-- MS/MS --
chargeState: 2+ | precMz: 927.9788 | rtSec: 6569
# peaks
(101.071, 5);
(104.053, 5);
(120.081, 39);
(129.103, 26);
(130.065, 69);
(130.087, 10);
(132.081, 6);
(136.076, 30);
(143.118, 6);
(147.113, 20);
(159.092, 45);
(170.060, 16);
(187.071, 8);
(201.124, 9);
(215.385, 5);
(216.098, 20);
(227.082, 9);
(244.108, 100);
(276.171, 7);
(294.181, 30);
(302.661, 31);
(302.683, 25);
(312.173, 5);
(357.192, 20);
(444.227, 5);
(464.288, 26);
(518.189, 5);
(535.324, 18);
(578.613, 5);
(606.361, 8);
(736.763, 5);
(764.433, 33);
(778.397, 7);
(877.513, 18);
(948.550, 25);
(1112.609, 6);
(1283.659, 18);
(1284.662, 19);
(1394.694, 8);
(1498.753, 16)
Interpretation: WGISQGDYAIGTAAGIFK
Est. probability: 99%
Calculated monoisotopic mass: 1853.9312 Da | Precursor mass error: +6.4 ppm | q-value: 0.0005 | Measured neutral mass: 1853.943 Da | Residues the ladder does not order: W1-G2, G6-Y8, G11-T12, G15-I16
Explained peaks: y1 = 147.113; y2 = 294.181; y4 = 464.288; y5 = 535.324; y6 = 606.361; y8 = 764.433; y9 = 877.513; y10 = 948.550; y13 = 1283.659; y15 = 1498.753; b2 = 244.108; b3 = 357.192; b4 = 444.227; y1-H2O = 129.103; y1-NH3 = 130.087; y2-H2O = 276.171; y14-NH3 = 1394.694; internal IS = 201.124; internal SQ = 216.098; imm. Q = 101.071; imm. F = 120.081; imm. Y = 136.076; imm. W = 159.092; y13 13C = 1284.662

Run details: Sample conditions: organism: mouse gut metagenome; material: faeces. Enzyme: trypsin. Mass spectrometer: Q Exactive HF. Fragmentation method: HCD.